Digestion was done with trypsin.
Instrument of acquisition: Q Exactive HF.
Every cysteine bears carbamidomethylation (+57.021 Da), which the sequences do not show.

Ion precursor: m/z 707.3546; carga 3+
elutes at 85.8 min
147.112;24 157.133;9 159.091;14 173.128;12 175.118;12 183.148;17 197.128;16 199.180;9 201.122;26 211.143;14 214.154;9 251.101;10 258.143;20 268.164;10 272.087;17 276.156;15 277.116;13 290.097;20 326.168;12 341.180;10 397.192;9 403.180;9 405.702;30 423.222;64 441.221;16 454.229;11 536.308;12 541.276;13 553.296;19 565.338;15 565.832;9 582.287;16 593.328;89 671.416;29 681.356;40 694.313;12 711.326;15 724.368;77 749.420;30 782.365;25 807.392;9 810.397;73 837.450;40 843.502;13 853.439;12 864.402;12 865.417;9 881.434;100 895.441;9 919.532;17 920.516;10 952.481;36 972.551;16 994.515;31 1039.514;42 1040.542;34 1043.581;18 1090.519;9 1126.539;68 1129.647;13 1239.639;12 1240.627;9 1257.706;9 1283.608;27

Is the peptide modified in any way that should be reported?
No.

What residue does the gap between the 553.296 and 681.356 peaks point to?
Spacing 128.060 -> glutamine (Q), residue mass 128.059.

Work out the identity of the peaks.
147.11 y1, 173.13 LS-CO internal, 183.15 PI-CO internal, 197.13 b2, 201.12 LS internal, 211.14 PI internal, 258.14 y2-H2O, 272.09 SSD-H2O internal, 276.16 y2, 277.12 FE internal, 290.10 SSD internal, 326.17 PID internal, 403.18 LSSD internal, 423.22 y3, 454.23 PIDQ internal, 536.31 y4, 553.30 b5, 582.29 PIDQQ internal, 593.33 y5, 681.36 b6, 711.33 PIDQQE internal, 724.37 y6, 810.40 b7, 837.45 y7, 853.44 a8, 864.40 b8-NH3, 881.43 b8, 952.48 y8, 994.52 b9, 1039.51 y9, 1126.54 y10, 1283.61 b12

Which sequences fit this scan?
1) VPIDQQEALSSDLMGIFEK | firm, 98%